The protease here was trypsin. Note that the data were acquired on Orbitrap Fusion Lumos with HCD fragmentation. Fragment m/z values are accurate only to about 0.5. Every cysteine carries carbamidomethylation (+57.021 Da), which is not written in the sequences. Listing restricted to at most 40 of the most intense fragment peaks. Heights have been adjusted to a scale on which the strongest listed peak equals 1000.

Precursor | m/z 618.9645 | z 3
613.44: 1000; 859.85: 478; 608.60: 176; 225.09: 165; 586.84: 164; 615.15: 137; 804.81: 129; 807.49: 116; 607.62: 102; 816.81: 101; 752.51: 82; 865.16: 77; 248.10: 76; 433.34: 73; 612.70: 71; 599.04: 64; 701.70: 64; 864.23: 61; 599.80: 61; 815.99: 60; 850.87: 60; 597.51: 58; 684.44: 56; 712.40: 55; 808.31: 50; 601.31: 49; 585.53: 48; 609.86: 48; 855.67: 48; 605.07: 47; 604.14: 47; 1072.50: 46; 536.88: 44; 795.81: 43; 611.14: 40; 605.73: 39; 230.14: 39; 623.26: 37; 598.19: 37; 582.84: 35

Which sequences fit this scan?
HSQTTEVPRCPEGQTK, 0.99

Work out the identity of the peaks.
ion	m/z
b2	225.09
y2-H2O	230.14
y2	248.10
y4	433.34
b10 2+	599.04
p-H2O 3+	613.44
b6	684.44
y12 2+	701.70
b14 2+	804.81
y14 2+	815.99
y15 2+	859.85
y9	1072.50

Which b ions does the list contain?
b2, b6, b10 and b14.

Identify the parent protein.
Collagen alpha-2(IV) chain (let-2, P17140), residues 1537 to 1552.

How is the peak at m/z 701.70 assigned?
Identity of m/z 701.70: y12 2+ - the last 12 residues (TEVPRCPEGQTK), charge 2+.

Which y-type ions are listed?
y2, y4, y9, y12, y14 and y15.